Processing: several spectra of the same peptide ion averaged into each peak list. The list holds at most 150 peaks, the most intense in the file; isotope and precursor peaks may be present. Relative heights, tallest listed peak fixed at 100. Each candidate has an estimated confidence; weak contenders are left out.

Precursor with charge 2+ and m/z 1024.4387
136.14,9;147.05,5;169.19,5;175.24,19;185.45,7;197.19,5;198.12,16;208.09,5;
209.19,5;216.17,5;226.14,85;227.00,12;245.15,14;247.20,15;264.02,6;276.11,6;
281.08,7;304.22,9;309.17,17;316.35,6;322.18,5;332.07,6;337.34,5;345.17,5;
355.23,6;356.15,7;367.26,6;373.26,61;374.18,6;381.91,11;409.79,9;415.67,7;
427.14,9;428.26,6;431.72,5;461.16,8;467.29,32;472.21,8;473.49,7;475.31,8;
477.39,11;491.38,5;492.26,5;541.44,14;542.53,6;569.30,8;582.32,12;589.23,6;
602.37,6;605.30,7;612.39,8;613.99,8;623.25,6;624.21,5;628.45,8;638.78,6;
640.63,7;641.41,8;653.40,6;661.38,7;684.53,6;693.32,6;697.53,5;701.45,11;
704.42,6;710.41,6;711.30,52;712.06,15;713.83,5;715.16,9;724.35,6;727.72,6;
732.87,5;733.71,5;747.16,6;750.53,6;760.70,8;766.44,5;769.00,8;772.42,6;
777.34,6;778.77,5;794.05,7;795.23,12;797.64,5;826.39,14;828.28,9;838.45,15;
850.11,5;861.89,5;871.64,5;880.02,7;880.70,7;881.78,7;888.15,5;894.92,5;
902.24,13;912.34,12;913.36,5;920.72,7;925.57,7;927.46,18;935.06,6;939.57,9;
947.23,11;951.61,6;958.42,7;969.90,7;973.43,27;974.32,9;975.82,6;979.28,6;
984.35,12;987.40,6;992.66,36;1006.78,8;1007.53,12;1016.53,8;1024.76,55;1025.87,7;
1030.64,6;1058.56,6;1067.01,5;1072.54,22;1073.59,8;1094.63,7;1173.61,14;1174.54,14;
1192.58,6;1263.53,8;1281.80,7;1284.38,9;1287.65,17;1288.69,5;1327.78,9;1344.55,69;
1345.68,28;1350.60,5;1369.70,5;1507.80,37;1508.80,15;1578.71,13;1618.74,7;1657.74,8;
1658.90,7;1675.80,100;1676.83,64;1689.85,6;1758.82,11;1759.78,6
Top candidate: PQM[Oxidation]PAYGNTVFDEDYER - 0.99
Modifications: oxidation on M3
Elemental formula: C89H126N22O32S
Calculated monoisotopic mass: 2046.8629 Da
Backbone bonds with an ion: 15 of 16
Stretches of unproven order: P1-Q2
Peak annotations:
m/z 1675.80: y14
m/z 226.14: b2
m/z 1344.55: y11
m/z 1676.83: y14 13C
m/z 373.26: b3
m/z 711.30: y5
m/z 1507.80: y12
m/z 467.29: y3
m/z 1345.68: y11 13C
m/z 973.43: y7
m/z 1072.54: y8
m/z 175.24: y1
m/z 1287.65: y10
m/z 198.12: a2
m/z 838.45: y14++
m/z 1508.80: y12 13C
m/z 826.39: y6
m/z 1173.61: y9
m/z 541.44: b5
m/z 1578.71: y13
m/z 582.32: y4
m/z 136.14: imm(Y)
m/z 304.22: y2
m/z 974.32: y7 13C
m/z 1657.74: y14-H2O
m/z 1073.59: y8 13C
m/z 356.15: b3-NH3
m/z 1658.90: y14-H2O 13C
m/z 958.42: b9-H2O
m/z 542.53: b5 13C
m/z 1058.56: b10-NH3
m/z 693.32: y5-H2O
m/z 355.23: b3-H2O
m/z 704.42: b6
m/z 374.18: b3 13C
m/z 1288.69: y10 13C
m/z 345.17: a3
m/z 208.09: b2-H2O

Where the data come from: In terms of species, the sample is from Zea mays. Tandem mass spectra were obtained by HCD. Fragments were measured at unit resolution, so match them within 0.5 m/z.